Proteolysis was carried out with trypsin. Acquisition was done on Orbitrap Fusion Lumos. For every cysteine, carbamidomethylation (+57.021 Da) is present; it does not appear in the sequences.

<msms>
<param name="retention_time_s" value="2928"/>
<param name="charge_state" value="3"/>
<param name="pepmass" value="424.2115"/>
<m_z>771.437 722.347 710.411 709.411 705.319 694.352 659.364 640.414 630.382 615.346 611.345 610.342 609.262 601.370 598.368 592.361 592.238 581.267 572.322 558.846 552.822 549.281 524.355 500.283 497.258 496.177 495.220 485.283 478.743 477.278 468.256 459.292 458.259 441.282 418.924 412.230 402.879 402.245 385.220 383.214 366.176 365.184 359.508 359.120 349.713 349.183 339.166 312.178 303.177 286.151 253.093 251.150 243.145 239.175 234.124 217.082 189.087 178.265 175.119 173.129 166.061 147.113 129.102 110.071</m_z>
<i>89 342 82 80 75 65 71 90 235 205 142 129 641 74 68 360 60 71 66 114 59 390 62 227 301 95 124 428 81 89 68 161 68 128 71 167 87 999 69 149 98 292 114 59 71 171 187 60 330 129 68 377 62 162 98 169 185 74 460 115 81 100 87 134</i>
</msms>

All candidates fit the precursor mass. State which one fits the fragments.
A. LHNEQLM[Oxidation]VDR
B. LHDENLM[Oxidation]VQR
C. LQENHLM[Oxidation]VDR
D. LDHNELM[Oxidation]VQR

Best fit: B

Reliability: 99%
Labelled peaks: 175.119 = y1 | 303.177 = y2 | 402.245 = y3 | 549.281 = y4 | 251.150 = b2 | 366.176 = b3 | 495.220 = b4 | 609.262 = b5 | 722.347 = b6 | 286.151 = y2-NH3 | 385.220 = y3-NH3 | 485.283 = y4-CH4SO | 598.368 = y5-CH4SO | 592.238 = b5-NH3 | 705.319 = b6-NH3 | 581.267 = a5 | 694.352 = a6 | 402.879 = p-CH4SO+++ | 253.093 = internal HD | 359.120 = internal DEN | 496.177 = internal HDEN | 110.071 = imm. H